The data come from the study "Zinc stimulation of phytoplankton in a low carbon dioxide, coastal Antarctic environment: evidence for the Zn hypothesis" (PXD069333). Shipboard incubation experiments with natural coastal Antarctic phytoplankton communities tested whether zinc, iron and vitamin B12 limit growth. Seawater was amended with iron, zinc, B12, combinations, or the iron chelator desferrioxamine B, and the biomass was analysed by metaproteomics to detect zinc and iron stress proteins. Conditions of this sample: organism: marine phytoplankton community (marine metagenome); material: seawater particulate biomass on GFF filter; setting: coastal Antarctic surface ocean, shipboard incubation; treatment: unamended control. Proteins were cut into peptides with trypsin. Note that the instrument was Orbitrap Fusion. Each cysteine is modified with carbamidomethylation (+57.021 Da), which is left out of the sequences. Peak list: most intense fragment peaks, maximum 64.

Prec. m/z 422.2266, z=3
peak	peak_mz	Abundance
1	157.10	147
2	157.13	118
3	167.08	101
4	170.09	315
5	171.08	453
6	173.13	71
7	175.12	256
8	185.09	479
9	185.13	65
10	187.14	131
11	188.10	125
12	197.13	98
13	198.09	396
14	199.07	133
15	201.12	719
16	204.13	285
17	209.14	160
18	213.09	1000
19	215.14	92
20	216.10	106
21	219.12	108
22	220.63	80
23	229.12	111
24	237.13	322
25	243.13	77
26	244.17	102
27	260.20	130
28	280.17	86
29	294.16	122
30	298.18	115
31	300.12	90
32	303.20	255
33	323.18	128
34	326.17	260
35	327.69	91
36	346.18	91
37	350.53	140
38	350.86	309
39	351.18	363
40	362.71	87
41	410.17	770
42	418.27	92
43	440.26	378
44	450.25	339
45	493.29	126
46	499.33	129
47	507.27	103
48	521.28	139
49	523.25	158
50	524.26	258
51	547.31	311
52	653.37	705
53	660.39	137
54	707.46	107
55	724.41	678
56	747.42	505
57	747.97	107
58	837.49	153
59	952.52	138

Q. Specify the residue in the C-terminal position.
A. K (lysine).

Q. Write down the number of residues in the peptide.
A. Number of residues: 13.

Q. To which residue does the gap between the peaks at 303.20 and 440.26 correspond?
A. Observed difference: 137.06. Matching residue: histidine (H). Residue mass: 137.06.

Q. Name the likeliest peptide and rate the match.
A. QSPDIAGGVHVGK
Probability: 99%

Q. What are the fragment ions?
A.
410.17  b4-18
653.37  y7
724.41  y8
198.09  b2-18
440.26  y4
351.18  GGVH internal
204.13  y2
326.17  PDI internal
303.20  y3
523.25  b5-18
837.49  y9
350.53  y11^3+
952.52  y10
199.07  b2-17
188.10  a2
294.16  GVH internal
216.10  b2
300.12  SPD internal
362.71  y8^2+
220.63  y4^2+